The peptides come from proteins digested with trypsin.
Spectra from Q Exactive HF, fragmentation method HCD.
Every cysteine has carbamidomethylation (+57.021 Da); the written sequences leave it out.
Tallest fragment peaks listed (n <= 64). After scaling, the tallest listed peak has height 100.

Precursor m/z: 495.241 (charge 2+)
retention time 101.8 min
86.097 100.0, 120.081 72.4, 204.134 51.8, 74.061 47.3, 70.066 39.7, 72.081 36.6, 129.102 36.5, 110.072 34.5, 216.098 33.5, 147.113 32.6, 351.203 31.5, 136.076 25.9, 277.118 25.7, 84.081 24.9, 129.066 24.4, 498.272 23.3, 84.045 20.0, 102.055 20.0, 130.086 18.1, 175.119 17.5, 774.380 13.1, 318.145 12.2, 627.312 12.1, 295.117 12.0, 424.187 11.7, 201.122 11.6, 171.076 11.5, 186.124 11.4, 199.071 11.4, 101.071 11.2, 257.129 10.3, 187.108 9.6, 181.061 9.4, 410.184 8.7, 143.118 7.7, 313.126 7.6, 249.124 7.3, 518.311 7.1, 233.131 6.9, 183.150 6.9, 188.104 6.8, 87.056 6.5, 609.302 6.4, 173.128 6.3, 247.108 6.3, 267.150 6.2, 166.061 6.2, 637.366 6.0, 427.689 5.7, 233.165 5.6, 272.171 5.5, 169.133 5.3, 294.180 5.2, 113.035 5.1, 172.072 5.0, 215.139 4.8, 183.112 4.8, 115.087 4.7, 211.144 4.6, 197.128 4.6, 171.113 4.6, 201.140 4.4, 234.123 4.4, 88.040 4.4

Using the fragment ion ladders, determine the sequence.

Precursor (2+) at m/z 495.241: neutral mass 988.467 Da.

y series, reading in from the C-terminus, initial value water plus a proton (19.018):
y1 147.113: +128.095 = K
y2 204.134: +57.021 = G
y3 351.203: +147.069 = F
y4 498.272: +147.069 = F
y5 627.312: +129.040 = E
y6 774.380: +147.068 = F
Step from the final y ion to the whole peptide (MH+): 215.09 = a gap consistent with N + T, or Q + S

These singly charged ions give only part of the sequence: [215.09]FEFFGK.

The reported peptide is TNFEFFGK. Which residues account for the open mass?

- TN: calculated 215.091, observed 215.09
The whole peptide comes to 988.465 Da, against 988.467 measured.

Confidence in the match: 99%
Assignments: {"y1": 147.113, "y2": 204.134, "y3": 351.203, "y4": 498.272, "y5": 627.312, "y6": 774.380, "b2": 216.098, "y1-H2O": 129.102, "y1-NH3": 130.086, "y2-H2O": 186.124, "y2-NH3": 187.108, "y5-H2O": 609.302, "b2-NH3": 199.071, "a1": 74.061, "a2": 188.104, "internal FEF": 424.187, "immonium E-H2O": 84.045, "immonium K-NH3": 84.081, "immonium N": 87.056, "immonium E": 102.055, "immonium F": 120.081}